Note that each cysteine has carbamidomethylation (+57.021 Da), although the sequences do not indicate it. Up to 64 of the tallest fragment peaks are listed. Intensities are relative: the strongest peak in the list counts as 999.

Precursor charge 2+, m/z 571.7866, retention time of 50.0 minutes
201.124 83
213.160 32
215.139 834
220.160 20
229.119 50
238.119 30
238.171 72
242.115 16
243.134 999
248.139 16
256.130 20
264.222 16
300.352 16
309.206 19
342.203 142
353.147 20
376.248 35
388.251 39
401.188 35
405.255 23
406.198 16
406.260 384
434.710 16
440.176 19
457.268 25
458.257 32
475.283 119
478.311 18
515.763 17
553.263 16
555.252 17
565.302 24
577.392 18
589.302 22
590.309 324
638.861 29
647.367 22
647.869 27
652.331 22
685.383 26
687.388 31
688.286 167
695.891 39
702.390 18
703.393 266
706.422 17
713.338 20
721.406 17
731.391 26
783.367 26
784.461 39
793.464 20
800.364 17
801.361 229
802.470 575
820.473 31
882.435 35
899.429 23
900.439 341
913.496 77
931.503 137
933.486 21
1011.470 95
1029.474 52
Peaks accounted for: y2 +SK[+4.0251] at 238.171, y3 +A at 309.206, y4 +P at 406.260, y6 +DS[+79.9663] at 688.286, y7++ +L at 401.188, y8 +V at 900.439, y9 +E at 1029.474, b2 +IE at 243.134, b3 +V at 342.203, y2-H2O at 220.160, y4-H2O at 388.251, y5-H3PO4 at 475.283, y5-H2O at 555.252, y6-H3PO4 at 590.309, y7-H3PO4 at 703.393, y7-H2O at 783.367, y8-H2O at 882.435, y9-H3PO4 at 931.503, y9-H2O at 1011.470, a2 at 215.139, internal EV-CO at 201.124, internal VL at 213.160, internal EV at 229.119, internal PAS-H2O at 238.119, internal PAS at 256.130
Candidates, best first:
* IEVLDS[+79.9663]PASK[+4.0251] (firm)
Modified residues: phosphorylation on S6 and a SILAC label on K10
Elemental formula: C46H76[2H]4N11O20P
Monoisotopic mass: 1141.5570 Da
Explained intensity: 72%
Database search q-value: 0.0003
Organism: Homo sapiens
Stretches of unproven order: D5-S6, S9-K10

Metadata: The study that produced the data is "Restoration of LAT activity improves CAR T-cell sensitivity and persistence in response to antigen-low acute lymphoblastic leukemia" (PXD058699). The material is from Homo sapiens. Sample conditions: strain: Jurkat (CD22BBz CAR clone) co-incubated with NALM6; material: cells; time: 15 min co-incubation; extract: phosphopeptides (TiO2 and Fe-NTA enrichment); fraction: high pH fraction 6. Proteolysis was carried out with trypsin. The measurements used Q Exactive HF-X as the mass spectrometer and HCD for fragmentation.